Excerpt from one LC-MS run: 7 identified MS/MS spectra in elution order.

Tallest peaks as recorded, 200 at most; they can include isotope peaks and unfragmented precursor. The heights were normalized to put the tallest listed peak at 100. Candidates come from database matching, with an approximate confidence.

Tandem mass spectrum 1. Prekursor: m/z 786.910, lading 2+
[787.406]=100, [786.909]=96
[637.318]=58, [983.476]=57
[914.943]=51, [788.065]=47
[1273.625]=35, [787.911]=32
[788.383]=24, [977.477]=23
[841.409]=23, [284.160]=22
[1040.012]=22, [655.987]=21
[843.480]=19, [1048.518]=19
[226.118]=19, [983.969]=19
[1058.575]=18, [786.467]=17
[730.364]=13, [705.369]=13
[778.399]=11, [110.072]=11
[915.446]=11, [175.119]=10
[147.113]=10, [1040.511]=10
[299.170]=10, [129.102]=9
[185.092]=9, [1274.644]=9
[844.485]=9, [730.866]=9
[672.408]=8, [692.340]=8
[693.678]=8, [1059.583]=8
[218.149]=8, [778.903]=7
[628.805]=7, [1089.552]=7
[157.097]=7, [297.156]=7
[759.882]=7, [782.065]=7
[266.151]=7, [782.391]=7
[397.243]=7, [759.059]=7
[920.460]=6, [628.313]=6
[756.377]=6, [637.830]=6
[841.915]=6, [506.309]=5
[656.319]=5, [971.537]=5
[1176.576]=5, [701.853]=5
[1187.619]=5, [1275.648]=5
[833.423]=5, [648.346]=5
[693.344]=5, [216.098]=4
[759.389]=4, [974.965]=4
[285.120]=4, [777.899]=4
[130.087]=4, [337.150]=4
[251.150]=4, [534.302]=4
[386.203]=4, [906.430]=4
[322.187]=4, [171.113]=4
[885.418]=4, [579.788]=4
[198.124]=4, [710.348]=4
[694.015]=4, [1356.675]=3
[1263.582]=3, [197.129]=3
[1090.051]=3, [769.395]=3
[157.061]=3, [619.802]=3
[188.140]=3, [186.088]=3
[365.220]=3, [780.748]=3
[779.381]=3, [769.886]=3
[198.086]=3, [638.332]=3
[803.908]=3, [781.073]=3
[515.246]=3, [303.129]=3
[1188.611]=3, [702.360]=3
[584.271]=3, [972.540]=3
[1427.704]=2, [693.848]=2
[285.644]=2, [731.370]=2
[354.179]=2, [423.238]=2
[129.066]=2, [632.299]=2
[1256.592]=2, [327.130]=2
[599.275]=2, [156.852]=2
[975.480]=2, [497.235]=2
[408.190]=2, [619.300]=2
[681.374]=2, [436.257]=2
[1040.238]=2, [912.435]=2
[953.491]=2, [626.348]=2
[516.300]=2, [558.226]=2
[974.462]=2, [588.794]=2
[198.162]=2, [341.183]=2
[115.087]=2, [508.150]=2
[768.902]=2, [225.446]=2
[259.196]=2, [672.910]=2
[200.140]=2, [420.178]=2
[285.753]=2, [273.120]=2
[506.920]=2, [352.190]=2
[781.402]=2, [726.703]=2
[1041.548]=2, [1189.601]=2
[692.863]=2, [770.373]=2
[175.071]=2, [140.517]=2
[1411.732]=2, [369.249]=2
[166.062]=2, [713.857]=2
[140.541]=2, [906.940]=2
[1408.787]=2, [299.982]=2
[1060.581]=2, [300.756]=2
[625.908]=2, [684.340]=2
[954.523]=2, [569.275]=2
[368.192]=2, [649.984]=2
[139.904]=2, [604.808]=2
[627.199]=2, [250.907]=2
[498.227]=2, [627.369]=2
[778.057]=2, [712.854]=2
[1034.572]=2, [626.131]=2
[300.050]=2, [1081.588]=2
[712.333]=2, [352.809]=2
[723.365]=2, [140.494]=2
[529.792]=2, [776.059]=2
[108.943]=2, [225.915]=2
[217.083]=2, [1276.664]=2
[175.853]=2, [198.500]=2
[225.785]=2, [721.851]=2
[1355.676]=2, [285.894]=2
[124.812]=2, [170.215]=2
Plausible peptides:
* LGQSESQGPPRAFAK, very strong
Marked peaks: 129.102 y1-H2O, 130.087 y1-NH3, 147.113 y1, 171.113 b2, 200.140 y2-H2O, 218.149 y2, 299.170 b3, 365.220 y3, 368.192 b4-H2O, 386.203 b4, 436.257 y4, 497.235 b5-H2O, 498.227 b5-NH3, 515.246 b5, 529.792 y10++, 569.275 b11++, 584.271 b6-H2O, 604.808 b12++, 637.830 y12++, 638.332 y12++ M+1, 692.863 y13-H2O++, 701.853 y13++, 702.360 y13++ M+1, 712.333 b7-H2O, 713.857 b14++, 721.851 y14-NH3++, 730.364 y14++, 730.866 y14++ M+1, 731.370 y14++ M+2, 777.899 precursor-H2O++, 778.399 precursor-NH3++, 778.903 precursor-NH3++ M+1, 786.909 precursor++, 787.406 precursor++ M+1, 787.911 precursor++ M+2, 843.480 y8, 844.485 y8 M+1, 954.523 y9-NH3, 971.537 y9, 972.540 y9 M+1, 1041.548 y10-NH3, 1058.575 y10, 1059.583 y10 M+1, 1060.581 y10 M+2, 1187.619 y11, 1274.644 y12, 1275.648 y12 M+1, 1355.676 b13

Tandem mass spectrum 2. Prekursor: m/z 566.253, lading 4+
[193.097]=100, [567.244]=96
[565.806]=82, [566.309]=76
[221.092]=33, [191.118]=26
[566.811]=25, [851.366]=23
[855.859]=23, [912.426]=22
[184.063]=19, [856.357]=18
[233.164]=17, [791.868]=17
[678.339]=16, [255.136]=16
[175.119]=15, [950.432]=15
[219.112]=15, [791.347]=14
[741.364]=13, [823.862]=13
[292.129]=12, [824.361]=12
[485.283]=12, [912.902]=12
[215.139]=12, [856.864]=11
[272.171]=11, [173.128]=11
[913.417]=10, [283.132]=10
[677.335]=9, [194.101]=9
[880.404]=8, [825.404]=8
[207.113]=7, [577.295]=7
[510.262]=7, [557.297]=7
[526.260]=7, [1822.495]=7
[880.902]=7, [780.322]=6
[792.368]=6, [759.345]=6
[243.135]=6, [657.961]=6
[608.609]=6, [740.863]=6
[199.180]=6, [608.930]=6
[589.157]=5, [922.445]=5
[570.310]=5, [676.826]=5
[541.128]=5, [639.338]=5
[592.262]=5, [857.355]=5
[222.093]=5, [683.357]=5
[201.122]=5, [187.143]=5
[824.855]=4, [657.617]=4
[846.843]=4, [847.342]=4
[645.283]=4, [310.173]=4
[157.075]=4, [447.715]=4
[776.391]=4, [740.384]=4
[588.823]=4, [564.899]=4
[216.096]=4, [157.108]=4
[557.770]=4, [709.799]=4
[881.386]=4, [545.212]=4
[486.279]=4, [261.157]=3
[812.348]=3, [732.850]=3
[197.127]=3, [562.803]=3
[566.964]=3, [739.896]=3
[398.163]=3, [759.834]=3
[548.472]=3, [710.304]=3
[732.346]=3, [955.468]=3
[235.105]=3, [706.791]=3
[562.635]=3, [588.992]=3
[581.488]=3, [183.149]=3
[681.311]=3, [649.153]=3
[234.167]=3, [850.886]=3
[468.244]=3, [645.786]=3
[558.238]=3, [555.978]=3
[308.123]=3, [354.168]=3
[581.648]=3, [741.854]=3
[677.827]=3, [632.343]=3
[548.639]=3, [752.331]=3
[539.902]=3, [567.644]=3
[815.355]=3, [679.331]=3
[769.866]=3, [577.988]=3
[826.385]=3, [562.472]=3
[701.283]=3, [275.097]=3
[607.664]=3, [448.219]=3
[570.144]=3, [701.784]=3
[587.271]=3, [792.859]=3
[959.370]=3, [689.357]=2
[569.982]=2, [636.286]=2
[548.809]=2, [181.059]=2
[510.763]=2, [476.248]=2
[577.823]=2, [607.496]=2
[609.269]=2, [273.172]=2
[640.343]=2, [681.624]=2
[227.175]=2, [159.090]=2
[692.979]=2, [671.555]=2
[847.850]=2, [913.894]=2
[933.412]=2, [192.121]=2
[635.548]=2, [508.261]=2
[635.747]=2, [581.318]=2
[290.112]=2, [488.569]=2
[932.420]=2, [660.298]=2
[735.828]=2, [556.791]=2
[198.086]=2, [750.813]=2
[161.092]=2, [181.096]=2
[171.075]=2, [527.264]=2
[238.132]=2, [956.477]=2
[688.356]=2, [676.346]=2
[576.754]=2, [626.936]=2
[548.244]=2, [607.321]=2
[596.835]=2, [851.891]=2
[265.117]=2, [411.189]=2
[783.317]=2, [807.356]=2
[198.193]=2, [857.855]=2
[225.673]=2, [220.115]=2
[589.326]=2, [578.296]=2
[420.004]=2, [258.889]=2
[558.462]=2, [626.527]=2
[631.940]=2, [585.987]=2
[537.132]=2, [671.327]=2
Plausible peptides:
* GYAFIEYEHERDM[Oxidation]HSAYK, very strong
Marked peaks: 193.097 a2, 194.101 a2 M+1, 221.092 b2, 222.093 b2 M+1, 292.129 b3, 310.173 y2, 468.244 y4, 576.754 y9++, 608.609 y14+++, 636.286 y10-H2O++, 645.283 y10++, 645.786 y10++ M+1, 657.617 y15+++, 681.311 b6, 701.283 y11-NH3++, 701.784 y11-NH3++ M+1, 709.799 y11++, 710.304 y11++ M+1, 752.331 y6, 791.347 y12++, 823.862 y13-CH4SO++, 824.361 y13-CH4SO++ M+1, 826.385 b7-H2O, 846.843 y13-H2O++, 847.342 y13-H2O++ M+1, 847.850 y13-H2O++ M+2, 855.859 y13++, 856.357 y13++ M+1, 856.864 y13++ M+2
Likely interfering peptide: GYSFTTTAER, charge 2, m/z 566.77; its peaks: 175.119 y1, 308.123 b3, 577.295 y5, 678.339 y6, 825.404 y7

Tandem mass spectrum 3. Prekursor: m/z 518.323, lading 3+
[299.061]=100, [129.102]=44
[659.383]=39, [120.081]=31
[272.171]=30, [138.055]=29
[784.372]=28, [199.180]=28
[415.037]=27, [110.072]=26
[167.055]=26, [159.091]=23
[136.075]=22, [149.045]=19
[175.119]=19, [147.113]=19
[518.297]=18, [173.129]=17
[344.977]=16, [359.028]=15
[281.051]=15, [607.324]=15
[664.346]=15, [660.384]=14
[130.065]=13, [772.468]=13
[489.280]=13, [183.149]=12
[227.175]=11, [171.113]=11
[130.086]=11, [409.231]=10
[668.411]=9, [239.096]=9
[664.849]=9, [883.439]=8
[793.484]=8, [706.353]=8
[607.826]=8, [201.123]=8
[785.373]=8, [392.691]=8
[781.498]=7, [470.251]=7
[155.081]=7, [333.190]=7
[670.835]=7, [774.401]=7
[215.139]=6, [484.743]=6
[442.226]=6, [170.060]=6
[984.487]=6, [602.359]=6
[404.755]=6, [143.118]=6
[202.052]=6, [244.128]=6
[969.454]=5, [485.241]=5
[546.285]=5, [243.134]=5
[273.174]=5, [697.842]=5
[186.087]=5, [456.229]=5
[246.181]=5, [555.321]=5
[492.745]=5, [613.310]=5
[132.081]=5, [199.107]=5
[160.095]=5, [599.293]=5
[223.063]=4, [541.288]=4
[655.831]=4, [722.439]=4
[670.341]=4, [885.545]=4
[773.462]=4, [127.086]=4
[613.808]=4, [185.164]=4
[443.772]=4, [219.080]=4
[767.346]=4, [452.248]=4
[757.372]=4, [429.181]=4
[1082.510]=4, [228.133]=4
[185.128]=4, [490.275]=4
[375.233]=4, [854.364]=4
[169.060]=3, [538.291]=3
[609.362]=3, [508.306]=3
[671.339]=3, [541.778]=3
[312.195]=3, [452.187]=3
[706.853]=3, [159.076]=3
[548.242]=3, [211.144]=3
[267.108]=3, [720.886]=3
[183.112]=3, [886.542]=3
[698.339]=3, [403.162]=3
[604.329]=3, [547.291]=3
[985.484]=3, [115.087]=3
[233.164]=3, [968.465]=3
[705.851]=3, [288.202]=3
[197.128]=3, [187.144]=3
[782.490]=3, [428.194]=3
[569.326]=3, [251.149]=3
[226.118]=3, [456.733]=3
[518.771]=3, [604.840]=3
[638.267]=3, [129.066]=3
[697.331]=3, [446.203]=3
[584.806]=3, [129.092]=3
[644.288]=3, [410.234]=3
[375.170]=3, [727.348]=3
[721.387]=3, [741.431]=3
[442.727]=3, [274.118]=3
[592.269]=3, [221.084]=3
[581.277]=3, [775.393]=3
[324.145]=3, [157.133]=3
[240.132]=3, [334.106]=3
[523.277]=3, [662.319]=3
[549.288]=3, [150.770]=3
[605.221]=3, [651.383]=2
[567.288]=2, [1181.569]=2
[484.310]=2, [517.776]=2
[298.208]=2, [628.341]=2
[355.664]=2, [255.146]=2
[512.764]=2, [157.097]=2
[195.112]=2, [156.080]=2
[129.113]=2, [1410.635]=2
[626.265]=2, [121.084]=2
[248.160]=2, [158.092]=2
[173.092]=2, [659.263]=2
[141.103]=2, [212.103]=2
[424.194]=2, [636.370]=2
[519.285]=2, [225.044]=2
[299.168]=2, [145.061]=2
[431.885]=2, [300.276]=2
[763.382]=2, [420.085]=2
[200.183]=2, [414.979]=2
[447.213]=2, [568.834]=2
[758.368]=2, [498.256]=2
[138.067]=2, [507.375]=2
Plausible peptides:
* IKQNALLLGLNSIR, strong
Marked peaks: 129.113 R immonium, 158.092 y1-NH3, 175.119 y1, 288.202 y2, 375.233 y3, 489.280 y4, 538.291 b5-NH3, 555.321 b5, 602.359 y5, 651.383 b6-NH3, 659.383 y6, 660.384 y6 M+1, 668.411 b6, 772.468 y7, 781.498 b7, 885.545 y8, 886.542 y8 M+1
Likely interfering peptide: AM[Oxidation]DDGVKELLTVGQEHWK, charge 4, m/z 518.76; its peaks: 147.113 y1, 219.080 b2, 333.190 y2, 334.106 b3, 470.251 y3, 599.293 y4, 605.221 b6, 727.348 y5, 784.372 y6, 883.439 y7, 984.487 y8

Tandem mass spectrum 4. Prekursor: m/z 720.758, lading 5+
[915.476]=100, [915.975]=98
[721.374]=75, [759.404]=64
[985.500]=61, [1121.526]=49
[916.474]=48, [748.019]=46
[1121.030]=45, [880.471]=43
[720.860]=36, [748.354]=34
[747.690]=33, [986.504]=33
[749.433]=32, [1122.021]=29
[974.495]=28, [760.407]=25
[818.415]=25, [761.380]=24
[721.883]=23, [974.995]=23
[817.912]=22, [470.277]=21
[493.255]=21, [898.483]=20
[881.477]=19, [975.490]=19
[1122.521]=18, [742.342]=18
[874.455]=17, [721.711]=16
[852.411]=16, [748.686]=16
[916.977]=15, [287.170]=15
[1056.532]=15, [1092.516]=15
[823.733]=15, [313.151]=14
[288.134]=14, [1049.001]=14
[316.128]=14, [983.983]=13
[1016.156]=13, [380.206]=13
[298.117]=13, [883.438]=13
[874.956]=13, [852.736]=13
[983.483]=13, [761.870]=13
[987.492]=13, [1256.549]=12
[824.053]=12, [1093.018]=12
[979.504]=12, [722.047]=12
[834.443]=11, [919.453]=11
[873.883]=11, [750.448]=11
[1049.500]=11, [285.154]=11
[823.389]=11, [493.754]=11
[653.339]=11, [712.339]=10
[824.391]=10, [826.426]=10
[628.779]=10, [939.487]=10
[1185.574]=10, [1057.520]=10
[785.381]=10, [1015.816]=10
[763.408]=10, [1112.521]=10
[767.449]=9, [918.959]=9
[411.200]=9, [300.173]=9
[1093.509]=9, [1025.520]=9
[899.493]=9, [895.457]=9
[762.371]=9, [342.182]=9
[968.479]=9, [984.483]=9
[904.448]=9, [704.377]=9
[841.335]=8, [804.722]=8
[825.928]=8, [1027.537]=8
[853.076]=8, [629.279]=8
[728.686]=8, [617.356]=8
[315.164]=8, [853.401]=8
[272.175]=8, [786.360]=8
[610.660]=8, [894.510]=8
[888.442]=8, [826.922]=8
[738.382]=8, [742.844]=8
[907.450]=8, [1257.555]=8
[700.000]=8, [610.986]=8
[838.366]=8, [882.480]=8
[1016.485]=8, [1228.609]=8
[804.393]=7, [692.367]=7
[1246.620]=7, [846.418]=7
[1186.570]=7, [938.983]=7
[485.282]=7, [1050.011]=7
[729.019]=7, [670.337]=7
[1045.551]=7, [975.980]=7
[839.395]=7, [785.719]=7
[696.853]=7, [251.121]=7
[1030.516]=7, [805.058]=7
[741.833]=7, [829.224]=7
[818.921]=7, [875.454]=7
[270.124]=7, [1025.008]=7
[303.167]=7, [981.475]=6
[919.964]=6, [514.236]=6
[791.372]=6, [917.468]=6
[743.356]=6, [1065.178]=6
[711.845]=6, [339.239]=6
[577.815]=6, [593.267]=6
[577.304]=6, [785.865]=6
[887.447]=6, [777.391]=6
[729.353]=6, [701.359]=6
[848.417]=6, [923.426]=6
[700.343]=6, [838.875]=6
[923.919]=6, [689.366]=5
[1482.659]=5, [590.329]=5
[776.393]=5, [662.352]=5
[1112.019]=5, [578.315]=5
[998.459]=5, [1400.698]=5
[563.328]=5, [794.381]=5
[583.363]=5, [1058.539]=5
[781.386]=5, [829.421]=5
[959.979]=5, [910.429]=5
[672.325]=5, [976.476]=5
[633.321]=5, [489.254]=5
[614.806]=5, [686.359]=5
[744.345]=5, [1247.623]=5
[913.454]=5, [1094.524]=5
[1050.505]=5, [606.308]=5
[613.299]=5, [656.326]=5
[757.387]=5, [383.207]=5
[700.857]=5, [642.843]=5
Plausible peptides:
* EWIKPIMFSGGIGSMEADHISKEAPEPGMEVVK, very strong
Marked peaks: 285.154 internal-GGIG, 288.134 a2, 298.117 b2-H2O, 303.167 y5++, 315.164 internal-SGGI, 316.128 b2, 339.239 internal-IKP, 342.182 internal-PIM, 380.206 y7++, 411.200 b3-H2O, 470.277 internal-KPIM, 489.254 internal-PIMF, 493.255 y9++, 493.754 y9++ M+1, 613.299 internal-PGMEVV, 614.806 b11-H2O++, 662.352 y6, 700.343 b13-NH3++, 700.857 y13++, 701.359 y13++ M+1, 728.686 y20+++, 729.019 y20+++ M+1, 729.353 y20+++ M+2, 747.690 y21+++, 748.019 y21+++ M+1, 748.354 y21+++ M+2, 748.686 y21+++ M+3, 749.433 b6-H2O, 757.387 y14++, 759.404 y7, 760.407 y7 M+1, 767.449 b6, 785.381 y22+++, 785.719 y22+++ M+1, 804.393 y23+++, 804.722 y23+++ M+1, 805.058 y23+++ M+2, 817.912 b15++, 818.415 b15++ M+1, 818.921 b15++ M+2, 823.389 y24+++, 825.928 y15++, 826.426 y15++ M+1, 826.922 y15++ M+2, 852.411 y25+++, 880.471 b7-H2O, 881.477 b7-H2O M+1, 882.480 b7-H2O M+2, 883.438 y16++, 888.442 y8, 898.483 b7, 899.493 b7 M+1, 918.959 y17++, 919.453 y17++ M+1, 968.479 y9-NH3, 983.483 y18++, 983.983 y18++ M+1, 984.483 y18++ M+2, 985.500 y9, 986.504 y9 M+1, 1027.537 b8-H2O, 1045.551 b8, 1049.001 y19++, 1049.500 y19++ M+1, 1050.011 y19++ M+2, 1050.505 y19++ M+3, 1056.532 y10, 1092.516 y20++, 1093.018 y20++ M+1, 1112.019 y21-H2O++, 1112.521 y21-NH3++, 1121.030 y21++, 1121.526 y21++ M+1, 1122.021 y21++ M+2, 1122.521 y21++ M+3, 1185.574 y11, 1186.570 y11 M+1, 1228.609 b11-H2O, 1246.620 b11, 1247.623 b11 M+1, 1400.698 y13

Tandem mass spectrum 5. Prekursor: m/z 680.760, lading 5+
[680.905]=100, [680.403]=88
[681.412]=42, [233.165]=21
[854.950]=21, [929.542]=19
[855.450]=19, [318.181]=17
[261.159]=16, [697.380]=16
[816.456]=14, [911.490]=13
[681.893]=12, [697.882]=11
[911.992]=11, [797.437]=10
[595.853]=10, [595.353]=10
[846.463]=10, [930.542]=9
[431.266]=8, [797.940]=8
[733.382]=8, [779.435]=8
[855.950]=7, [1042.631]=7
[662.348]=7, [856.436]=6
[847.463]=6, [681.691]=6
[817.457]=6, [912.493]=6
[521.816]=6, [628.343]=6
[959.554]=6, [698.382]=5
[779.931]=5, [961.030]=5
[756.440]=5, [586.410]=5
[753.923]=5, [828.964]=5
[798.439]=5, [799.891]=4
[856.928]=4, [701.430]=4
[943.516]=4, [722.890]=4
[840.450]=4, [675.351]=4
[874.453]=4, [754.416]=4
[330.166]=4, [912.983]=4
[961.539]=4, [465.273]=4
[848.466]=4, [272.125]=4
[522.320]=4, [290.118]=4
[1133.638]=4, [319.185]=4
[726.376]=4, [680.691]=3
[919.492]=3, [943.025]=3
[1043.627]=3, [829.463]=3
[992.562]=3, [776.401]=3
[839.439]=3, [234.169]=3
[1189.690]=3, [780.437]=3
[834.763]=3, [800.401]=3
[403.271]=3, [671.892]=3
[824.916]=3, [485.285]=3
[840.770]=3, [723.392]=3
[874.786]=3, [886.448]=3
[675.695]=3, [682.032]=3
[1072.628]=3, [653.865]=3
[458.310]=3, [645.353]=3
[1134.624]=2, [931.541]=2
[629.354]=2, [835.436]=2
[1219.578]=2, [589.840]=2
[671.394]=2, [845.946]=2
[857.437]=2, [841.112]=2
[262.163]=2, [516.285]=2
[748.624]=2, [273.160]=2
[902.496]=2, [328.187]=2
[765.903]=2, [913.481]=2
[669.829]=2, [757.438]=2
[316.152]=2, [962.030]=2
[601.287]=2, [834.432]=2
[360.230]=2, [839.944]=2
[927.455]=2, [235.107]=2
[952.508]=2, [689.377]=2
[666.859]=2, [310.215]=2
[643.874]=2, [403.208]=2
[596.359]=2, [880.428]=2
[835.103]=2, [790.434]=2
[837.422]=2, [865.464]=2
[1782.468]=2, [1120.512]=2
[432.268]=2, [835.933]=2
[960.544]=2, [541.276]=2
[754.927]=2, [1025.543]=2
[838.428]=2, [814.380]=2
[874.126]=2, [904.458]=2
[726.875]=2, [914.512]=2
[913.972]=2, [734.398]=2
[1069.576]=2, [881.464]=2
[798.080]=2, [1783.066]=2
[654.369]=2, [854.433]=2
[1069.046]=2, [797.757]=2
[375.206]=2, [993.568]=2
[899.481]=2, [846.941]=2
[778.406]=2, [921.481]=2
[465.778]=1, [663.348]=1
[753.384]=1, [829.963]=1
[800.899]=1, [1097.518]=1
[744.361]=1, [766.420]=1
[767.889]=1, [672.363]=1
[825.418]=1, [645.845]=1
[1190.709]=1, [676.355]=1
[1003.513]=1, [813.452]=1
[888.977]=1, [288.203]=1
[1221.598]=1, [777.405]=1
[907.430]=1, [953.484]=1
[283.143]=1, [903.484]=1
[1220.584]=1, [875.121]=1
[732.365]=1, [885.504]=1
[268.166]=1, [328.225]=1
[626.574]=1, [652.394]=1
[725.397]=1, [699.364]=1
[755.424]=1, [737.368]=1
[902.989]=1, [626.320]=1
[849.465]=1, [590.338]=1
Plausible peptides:
* FLVSVSKENSTASEVLDSLSQSVHVKPENLR, very strong
Marked peaks: 233.165 a2, 234.169 a2 M+1, 261.159 b2, 262.163 b2 M+1, 288.203 y2, 316.152 internal-SEV, 328.187 internal-VLD, 360.230 b3, 589.840 y10++, 590.338 y10++ M+1, 628.343 y5, 645.353 y11-NH3++, 653.865 y11++, 654.369 y11++ M+1, 697.380 y12++, 697.882 y12++ M+1, 698.382 y12++ M+2, 753.923 y13++, 756.440 y6, 757.438 y6 M+1, 797.437 y14++, 797.940 y14++ M+1, 798.439 y14++ M+2, 837.422 y23+++, 845.946 y15-H2O++, 854.950 y15++, 855.450 y15++ M+1, 855.950 y15++ M+2, 902.496 y16-H2O++, 911.490 y16++, 911.992 y16++ M+1, 912.493 y16++ M+2, 952.508 y17-NH3++, 961.030 y17++, 961.539 y17++ M+1, 992.562 y8, 993.568 y8 M+1, 1025.543 y18++, 1069.046 y19++
Likely interfering peptide: GLFIIDDKGILR, charge 2, m/z 680.40; its peaks: 318.181 b3, 431.266 b4, 458.310 y4, 701.430 y6, 816.456 y7, 929.542 y8, 1042.631 y9, 1189.690 y10

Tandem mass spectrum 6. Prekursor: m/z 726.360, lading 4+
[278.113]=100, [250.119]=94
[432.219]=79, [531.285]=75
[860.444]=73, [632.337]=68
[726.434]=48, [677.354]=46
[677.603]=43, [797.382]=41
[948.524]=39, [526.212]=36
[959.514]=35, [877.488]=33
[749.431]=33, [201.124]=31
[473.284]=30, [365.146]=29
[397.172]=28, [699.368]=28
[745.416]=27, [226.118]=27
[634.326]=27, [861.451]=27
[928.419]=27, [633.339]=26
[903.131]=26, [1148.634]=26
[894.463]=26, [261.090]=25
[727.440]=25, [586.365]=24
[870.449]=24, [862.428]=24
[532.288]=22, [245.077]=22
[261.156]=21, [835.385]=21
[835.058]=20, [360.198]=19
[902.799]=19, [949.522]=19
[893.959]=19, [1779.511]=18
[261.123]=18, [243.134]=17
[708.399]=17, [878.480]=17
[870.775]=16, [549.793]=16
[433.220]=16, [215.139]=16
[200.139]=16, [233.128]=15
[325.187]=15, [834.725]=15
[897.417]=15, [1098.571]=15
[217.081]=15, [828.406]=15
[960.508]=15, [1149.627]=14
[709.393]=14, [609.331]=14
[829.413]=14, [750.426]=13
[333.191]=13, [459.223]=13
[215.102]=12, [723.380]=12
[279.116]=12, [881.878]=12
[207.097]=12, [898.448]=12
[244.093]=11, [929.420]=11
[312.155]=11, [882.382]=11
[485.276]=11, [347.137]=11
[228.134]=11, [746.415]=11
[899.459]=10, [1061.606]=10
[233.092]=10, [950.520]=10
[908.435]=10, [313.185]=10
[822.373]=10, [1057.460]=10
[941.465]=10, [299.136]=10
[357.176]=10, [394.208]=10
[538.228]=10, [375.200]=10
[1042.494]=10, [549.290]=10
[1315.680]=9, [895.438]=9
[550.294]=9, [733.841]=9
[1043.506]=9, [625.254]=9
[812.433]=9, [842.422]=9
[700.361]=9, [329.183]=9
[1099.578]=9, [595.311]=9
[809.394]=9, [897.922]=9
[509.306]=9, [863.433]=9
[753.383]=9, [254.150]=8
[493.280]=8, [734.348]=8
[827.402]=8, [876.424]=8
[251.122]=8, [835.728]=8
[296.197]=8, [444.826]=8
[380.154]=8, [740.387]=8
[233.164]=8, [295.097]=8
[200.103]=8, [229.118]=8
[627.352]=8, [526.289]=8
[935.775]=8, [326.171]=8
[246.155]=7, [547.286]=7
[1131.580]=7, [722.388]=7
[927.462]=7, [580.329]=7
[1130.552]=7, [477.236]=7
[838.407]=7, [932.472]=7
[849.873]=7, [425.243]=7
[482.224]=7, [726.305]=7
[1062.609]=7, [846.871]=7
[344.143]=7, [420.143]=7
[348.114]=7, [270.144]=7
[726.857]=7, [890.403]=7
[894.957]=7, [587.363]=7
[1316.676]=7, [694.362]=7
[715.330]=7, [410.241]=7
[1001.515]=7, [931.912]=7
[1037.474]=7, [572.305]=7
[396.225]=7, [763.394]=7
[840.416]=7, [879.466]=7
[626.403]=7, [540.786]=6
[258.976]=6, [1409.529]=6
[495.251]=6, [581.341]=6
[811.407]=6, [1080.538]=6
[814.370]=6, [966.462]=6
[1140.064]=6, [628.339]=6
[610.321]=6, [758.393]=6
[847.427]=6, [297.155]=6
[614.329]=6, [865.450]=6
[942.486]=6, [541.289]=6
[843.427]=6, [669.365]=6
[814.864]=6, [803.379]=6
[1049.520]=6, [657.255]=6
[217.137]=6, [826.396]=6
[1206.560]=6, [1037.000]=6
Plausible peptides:
* NYSPYYNTIDDLKDQIVDLTVGNNK, very strong
Marked peaks: 250.119 a2, 251.122 a2 M+1, 261.090 b2-NH3, 261.156 y2, 278.113 b2, 279.116 b2 M+1, 344.143 internal-IDD, 347.137 b3-H2O, 348.114 b3-NH3, 357.176 internal-DQI, 365.146 b3, 375.200 y3, 432.219 y4, 433.220 y4 M+1, 531.285 y5, 532.288 y5 M+1, 538.228 internal-PYYN, 614.329 y6-H2O, 625.254 b5, 632.337 y6, 633.339 y6 M+1, 722.388 y13++, 745.416 y7, 746.415 y7 M+1, 842.422 y8-H2O, 843.427 y8-H2O M+1, 860.444 y8, 861.451 y8 M+1, 893.959 y16++, 894.463 y16++ M+1, 894.957 y16++ M+2, 942.486 y9-NH3, 959.514 y9, 1049.520 y19-NH3++, 1130.552 y20-H2O++, 1315.680 y12, 1316.676 y12 M+1
Likely interfering peptide: QVTITGSAASISLAQYLINAR, charge 3, m/z 726.40; its peaks: 228.134 b2, 246.155 y2, 329.183 b3, 360.198 y3, 473.284 y4, 586.365 y5, 749.431 y6, 877.488 y7, 948.524 y8, 1061.606 y9, 1148.634 y10

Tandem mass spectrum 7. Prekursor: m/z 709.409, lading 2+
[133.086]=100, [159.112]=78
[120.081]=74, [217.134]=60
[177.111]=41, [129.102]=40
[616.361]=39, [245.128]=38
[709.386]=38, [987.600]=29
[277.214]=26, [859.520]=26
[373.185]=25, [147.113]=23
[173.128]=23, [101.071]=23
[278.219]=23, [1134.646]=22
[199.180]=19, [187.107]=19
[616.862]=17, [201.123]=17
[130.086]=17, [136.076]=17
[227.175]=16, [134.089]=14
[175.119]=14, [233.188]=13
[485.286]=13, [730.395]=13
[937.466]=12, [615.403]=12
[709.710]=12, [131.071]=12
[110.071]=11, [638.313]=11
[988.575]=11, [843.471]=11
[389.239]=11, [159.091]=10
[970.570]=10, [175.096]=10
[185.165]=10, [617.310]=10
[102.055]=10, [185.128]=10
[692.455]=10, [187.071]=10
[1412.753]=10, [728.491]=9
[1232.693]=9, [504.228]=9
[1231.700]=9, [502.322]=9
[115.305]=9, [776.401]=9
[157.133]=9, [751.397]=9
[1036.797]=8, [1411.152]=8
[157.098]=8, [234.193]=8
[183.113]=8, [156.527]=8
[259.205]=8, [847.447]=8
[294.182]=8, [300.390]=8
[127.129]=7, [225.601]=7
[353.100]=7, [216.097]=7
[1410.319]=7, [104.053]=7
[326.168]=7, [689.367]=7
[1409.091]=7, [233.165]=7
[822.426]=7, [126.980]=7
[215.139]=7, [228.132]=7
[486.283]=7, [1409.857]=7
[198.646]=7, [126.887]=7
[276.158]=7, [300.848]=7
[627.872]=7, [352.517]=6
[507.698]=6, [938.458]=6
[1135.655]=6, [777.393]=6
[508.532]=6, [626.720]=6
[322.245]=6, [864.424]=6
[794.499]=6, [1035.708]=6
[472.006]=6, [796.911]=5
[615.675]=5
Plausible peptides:
* SVPFQMLLLLEK, very strong
Marked peaks: 101.071 Q immonium, 102.055 E immonium, 104.053 M immonium, 120.081 F immonium, 129.102 y1-H2O, 130.086 y1-NH3, 147.113 y1, 159.112 a2, 187.107 b2, 276.158 y2, 373.185 internal-PFQ, 389.239 y3, 485.286 y8-H2O++, 502.322 y4, 504.228 internal-PFQM, 615.403 y5, 616.361 y10++, 616.862 y10++ M+1, 617.310 internal-PFQML, 728.491 y6, 730.395 internal-PFQMLL, 859.520 y7, 970.570 y8-NH3, 987.600 y8, 1134.646 y9, 1135.655 y9 M+1, 1231.700 y10, 1232.693 y10 M+1

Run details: The sample was sourced from Homo sapiens. GFP-Trap pull-down from transfected HEK293 lysates, on-bead trypsin/LysC digestion, C18 StageTip desalting; nanoLC (50 cm C18, 91 min gradient) on Q Exactive HF-X, data-dependent top-20 HCD, label-free quantification. The proteins underwent trypsin digestion. The spectra come from Q Exactive HF-X, and fragmentation was by HCD.